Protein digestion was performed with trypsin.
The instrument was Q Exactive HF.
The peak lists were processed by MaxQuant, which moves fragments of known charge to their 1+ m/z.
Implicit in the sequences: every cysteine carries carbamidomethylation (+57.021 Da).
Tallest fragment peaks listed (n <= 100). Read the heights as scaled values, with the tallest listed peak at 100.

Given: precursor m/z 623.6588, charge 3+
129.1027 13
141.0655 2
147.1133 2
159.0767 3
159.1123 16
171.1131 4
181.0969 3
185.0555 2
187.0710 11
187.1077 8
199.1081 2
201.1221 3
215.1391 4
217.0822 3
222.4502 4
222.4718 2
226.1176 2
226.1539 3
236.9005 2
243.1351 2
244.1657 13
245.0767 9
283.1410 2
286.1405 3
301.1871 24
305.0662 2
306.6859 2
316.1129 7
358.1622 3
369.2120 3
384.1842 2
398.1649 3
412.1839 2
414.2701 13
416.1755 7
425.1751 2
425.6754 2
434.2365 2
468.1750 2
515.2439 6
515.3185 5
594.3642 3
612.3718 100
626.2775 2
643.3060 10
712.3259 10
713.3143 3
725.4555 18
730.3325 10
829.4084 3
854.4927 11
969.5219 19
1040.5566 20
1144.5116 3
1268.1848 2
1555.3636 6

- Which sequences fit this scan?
  GDKDVQSVADELPTLGPK (0.99)

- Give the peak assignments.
  129.10	y1-H2O
147.11	y1
159.08	int AD-CO
159.11	int SV-CO
171.11	int VA
181.10	int PT-H2O
187.07	int AD
187.11	int SV
199.11	int PT
215.14	int TL
217.08	int DE-CO
226.15	y2-H2O
243.14	int EL
244.17	y2
245.08	int DE
283.14	b3-H2O
286.14	int VAD
301.19	y3
306.69	y6++
316.11	int ADE
358.16	int DEL
369.21	int PTLG
398.16	b4-H2O
414.27	y4
416.18	b4
515.24	b5
515.32	y5
594.36	y6-H2O
612.37	y6
626.28	b6-NH3
643.31	b6
712.33	b7-H2O
713.31	b7-NH3
725.46	y7
730.33	b7
829.41	b8
854.49	y8
969.52	y9
1040.56	y10
1144.51	b11

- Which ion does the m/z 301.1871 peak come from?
  The peak at m/z 301.1871 comes from y3, that is, the last 3 residues (GPK), charge 1+.

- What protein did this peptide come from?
  Tryptophan synthase (BJF96_g1272, A0A2J8E7Z8), residues 690 to 707.

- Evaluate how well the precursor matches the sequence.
  Compared with the calculated m/z (623.6582), the error amounts to +1.0 ppm.